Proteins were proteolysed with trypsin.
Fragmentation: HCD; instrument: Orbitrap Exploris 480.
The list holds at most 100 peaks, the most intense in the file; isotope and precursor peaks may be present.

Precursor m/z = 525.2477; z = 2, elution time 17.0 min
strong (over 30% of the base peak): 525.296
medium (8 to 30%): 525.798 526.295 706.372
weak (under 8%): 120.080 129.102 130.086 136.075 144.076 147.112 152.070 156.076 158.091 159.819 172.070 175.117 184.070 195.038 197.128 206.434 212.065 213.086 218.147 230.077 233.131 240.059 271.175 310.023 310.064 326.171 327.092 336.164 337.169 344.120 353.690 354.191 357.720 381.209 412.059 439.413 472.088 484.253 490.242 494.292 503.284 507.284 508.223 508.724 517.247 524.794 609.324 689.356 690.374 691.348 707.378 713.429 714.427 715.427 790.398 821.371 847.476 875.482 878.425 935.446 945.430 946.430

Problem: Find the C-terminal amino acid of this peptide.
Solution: K (lysine).

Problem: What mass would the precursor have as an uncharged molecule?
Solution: Multiplying (m/z − 1.00728) by 2 gives a neutral mass of 1048.481 Da.

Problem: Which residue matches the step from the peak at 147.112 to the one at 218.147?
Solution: The spacing of 71.035 matches alanine (A), whose residue mass is 71.037.

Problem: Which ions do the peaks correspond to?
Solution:
147.112,y1 +K
218.147,y2 +A
381.209,y3 +Y
494.292,y4 +I
609.324,y5 +D
706.372,y6 +P
353.690,y6++
878.425,y8 +GD
935.446,y9 +G
172.070,b2 +NG
344.120,b4 +GD
129.102,y1-H2O
130.086,y1-NH3
689.356,y6-NH3
212.065,b3-NH3
327.092,b4-NH3
144.076,a2
213.086,internal DP
230.077,internal GGD
326.171,internal PDI
136.075,Imm-Y
354.191,y6++ iso1
707.378,y6 iso1

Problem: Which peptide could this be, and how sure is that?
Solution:
1. NGGDPDIYAK [99%]

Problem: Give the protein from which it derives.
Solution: Uncharacterized helicase C28H8.3 (C28H8.3, Q09475), residues 1247 to 1256.

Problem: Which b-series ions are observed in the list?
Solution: b2 and b4.

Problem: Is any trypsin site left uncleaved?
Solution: No missed sites.